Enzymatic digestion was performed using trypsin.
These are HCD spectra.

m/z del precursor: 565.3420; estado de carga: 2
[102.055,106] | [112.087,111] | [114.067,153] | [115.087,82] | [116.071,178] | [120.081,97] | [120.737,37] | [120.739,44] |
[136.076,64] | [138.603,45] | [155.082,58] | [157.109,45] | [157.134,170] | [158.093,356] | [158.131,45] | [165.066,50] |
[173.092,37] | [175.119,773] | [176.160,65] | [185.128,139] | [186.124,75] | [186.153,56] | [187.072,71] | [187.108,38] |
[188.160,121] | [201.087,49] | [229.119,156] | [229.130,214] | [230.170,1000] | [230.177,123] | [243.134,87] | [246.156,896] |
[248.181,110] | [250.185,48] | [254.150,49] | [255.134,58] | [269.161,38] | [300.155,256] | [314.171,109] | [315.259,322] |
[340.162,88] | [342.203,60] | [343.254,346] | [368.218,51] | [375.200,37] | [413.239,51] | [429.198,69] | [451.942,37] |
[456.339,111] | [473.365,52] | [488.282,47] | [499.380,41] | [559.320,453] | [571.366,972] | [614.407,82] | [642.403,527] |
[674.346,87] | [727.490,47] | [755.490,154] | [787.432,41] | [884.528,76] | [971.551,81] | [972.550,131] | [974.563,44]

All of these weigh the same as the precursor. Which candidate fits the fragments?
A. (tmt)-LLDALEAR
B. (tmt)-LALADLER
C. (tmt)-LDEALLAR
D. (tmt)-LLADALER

Option A, (tmt)-LLDALEAR.

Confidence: firm
Matched peaks:
E immonium 102.055
R-NH3 immonium 112.087
y1-H2O 157.109
int(AL-CO) 157.134
y1-NH3 158.093
int(EA-CO) 173.092
y1 175.119
int(AL) 185.128
int(DA) 187.072
int(EA) 201.087
int(LD) 229.119
y2-NH3 229.130
whole tag 230.170
int(LE) 243.134
y2 246.156
int(LDA) 300.155
int(ALE) 314.171
a1 315.259
b1 343.254
y3 375.200
int(LDAL) 413.239
int(DALE) 429.198
b2 456.339
y4 488.282
y5 559.320
b3 571.366
a4 614.407
b4 642.403
y6 674.346
a5 727.490
b5 755.490
y7 787.432
b6 884.528